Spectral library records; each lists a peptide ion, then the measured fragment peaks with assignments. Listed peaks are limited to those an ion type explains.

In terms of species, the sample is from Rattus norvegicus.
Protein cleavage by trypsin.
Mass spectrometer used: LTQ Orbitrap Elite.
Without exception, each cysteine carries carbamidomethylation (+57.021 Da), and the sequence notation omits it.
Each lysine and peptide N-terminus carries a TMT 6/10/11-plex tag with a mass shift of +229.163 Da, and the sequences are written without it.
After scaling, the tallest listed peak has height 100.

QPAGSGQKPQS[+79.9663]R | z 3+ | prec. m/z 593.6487
101.072 2 immonium Q
112.088 2 immonium R-NH3
175.119 3 y1
226.119 1 PQ internal
230.170 19 intact tag
330.234 11 a1
358.229 24 b1
413.758 1 y5-H3PO4^2
469.252 8 y4-H3PO4
526.320 2 b3
560.990 100 p-H3PO4^3
578.326 2 y9-H3PO4^2
583.338 2 b4
598.351 2 b8-NH3^2
606.859 12 b8^2
613.845 2 y10-H3PO4^2
662.370 35 y11-H3PO4^2
670.372 1 b5
1155.646 2 y9-H3PO4
1323.728 4 y11-H3PO4
Confidence: high, 99%

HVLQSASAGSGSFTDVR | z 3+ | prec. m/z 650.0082
101.071 19 immonium Q
110.071 32 immonium H
158.092 9 y1-NH3
159.076 11 SA internal
175.119 38 y1
230.170 100 intact tag
233.653 8 b2^2
274.187 57 y2
290.195 9 b3^2
354.224 28 b4^2
367.229 29 b1
388.735 27 b5-H2O^2
397.740 16 b5^2
424.255 9 b6-H2O^2
466.298 35 b2
467.767 12 b7-H2O^2
579.381 38 b3
707.440 14 b4
781.390 7 y7
868.413 13 y8
925.437 23 y9
996.479 10 y10
1083.504 12 y11
Confidence: high, 99%

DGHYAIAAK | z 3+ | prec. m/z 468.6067
110.071 36 immonium H
136.076 100 immonium Y
157.133 5 AI-CO internal
185.128 3 AI internal
230.170 61 intact tag
235.107 5 YA internal
270.142 39 b3^2
345.197 5 b1
351.674 26 b4^2
376.276 48 y1
387.192 18 b5^2
402.219 17 b2
443.735 4 b6^2
447.313 37 y2
511.283 19 a3
518.350 54 y3
539.277 81 b3
631.433 14 y4
702.343 7 b4
702.469 11 y5
773.380 6 b5
Confidence: high, 99%

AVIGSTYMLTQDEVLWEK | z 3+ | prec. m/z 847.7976
101.071 14 immonium Q
102.055 20 immonium E
104.053 29 immonium M
136.076 85 immonium Y
159.092 13 immonium W
215.139 11 LT internal
229.119 9 EV internal
230.114 13 TQ internal
230.170 87 intact tag
244.093 15 QD internal
245.077 11 DE internal
301.209 14 b1
327.131 9 TQD-H2O internal
345.141 24 TQD internal
376.276 97 y1
400.276 23 b2
487.312 9 y2-H2O
505.318 64 y2
513.362 21 b3
570.387 10 b4
657.419 17 b5
691.399 100 y3
740.451 34 b6-H2O
758.462 46 b6
804.484 62 y4
903.549 18 y5
921.525 82 b7
1052.567 63 b8
1147.643 12 b9-H2O
1165.652 39 b9
Confidence: high, 99%